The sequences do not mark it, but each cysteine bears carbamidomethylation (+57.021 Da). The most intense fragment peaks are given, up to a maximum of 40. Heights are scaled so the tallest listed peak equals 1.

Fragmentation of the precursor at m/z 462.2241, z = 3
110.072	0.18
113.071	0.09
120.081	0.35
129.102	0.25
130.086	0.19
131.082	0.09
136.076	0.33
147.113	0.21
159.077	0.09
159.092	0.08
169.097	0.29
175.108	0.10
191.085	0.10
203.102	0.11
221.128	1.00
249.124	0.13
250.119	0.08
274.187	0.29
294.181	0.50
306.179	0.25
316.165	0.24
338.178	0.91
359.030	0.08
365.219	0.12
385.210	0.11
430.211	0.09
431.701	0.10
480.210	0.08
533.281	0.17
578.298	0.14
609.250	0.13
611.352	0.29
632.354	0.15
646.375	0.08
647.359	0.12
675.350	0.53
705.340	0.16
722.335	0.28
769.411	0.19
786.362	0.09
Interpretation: GTDNEVHVFNPR
Est. probability: 90%
Mods: none; Chemical formula: C59H89N19O20; Error: -1.9 ppm; Share of listed intensity explained: 15%; Backbone bonds with an ion: 4 of 11; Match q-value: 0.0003; Stretches of unproven order: G1-T2, D3-V6, F9-R12
Annotation: 110.072 (Imm-H); 120.081 (Imm-F); 131.082 (a2); 159.077 (b2); 385.210 (y6^2); 533.281 (y4); 632.354 (y5); 769.411 (y6)

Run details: Digestion enzyme: trypsin. Which fragmentation method? HCD.